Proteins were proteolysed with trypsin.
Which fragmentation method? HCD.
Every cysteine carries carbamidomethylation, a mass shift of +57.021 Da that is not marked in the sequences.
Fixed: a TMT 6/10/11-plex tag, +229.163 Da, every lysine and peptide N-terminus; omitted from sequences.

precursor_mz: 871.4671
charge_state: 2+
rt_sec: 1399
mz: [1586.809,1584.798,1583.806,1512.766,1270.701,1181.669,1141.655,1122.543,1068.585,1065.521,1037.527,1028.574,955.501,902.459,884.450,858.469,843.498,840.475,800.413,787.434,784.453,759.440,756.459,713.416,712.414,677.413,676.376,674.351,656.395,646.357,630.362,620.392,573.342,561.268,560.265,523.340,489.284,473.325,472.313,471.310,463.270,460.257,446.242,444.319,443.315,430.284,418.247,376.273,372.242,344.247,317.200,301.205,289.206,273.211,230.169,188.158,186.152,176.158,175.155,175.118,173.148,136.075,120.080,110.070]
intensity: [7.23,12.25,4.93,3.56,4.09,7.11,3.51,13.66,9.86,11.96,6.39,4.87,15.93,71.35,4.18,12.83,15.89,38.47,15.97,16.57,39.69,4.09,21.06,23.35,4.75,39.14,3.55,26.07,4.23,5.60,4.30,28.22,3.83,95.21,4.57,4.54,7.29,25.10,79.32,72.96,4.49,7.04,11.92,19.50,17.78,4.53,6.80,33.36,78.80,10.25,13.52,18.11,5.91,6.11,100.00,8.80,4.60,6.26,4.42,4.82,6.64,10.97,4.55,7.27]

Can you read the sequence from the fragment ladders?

The 2+ precursor at m/z 871.4671 corresponds to a neutral mass of 1740.920 Da.

y series, C-terminal end first, starting from the mass of water plus a proton (19.018):
y1 376.273: +357.255 = K(+229.16)
y2 523.340: +147.067 = F
y3 620.392: +97.052 = P
y4 677.413: +57.021 = G
y5 840.475: +163.062 = Y
y6 955.501: +115.026 = D
y7 1068.585: +113.084 = L/I
y8 1181.669: +113.084 = L/I
Mass difference, last y ion to MH+: 560.26 = a gap of unknown composition

b ions: N-terminus first, starting mass one proton (1.007):
b1 317.200: +316.193 = S with the terminal +229.16
b2 446.242: +129.042 = E
b3 561.268: +115.026 = D
b4 674.351: +113.083 = L/I
b5 787.434: +113.083 = L/I
b6 902.459: +115.025 = D
b7 1065.521: +163.062 = Y
b8 1122.543: +57.022 = G
Step from the final b ion to the whole peptide (MH+ - H2O): 601.37 = a gap of unknown composition

The peptide in the match is SEDILDYGPFK, at 1740.934 Da by calculation. The steps do not tell L from I, so the letters chosen there are not shown by the ladders.

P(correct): 99%
Fragment ions:
* 230.169 = whole tag
* 561.268 = b3
* 902.459 = b6
* 677.413 = y4
* 840.475 = y5
* 376.273 = y1
* 620.392 = y3
* 674.351 = b4
* 787.434 = b5
* 955.501 = y6
* 1122.543 = b8
* 317.200 = b1
* 1065.521 = b7
* 446.242 = b2
* 136.075 = Imm-Y
* 1068.585 = y7
* 1181.669 = y8
* 418.247 = a2
* 1037.527 = a7
* 289.206 = a1
* 646.357 = a4
* 120.080 = Imm-F
* 523.340 = y2
* 884.450 = b6-H2O
* 759.440 = a5
Further peaks fit a co-eluting peptide: TELGLDLGLEPK, charge 2, m/z 872.01; its peaks: b2 460.257, y2 473.325, b3 573.342, b4 630.362, b6 858.469, b8 1028.574, b9 1141.655, b10 1270.701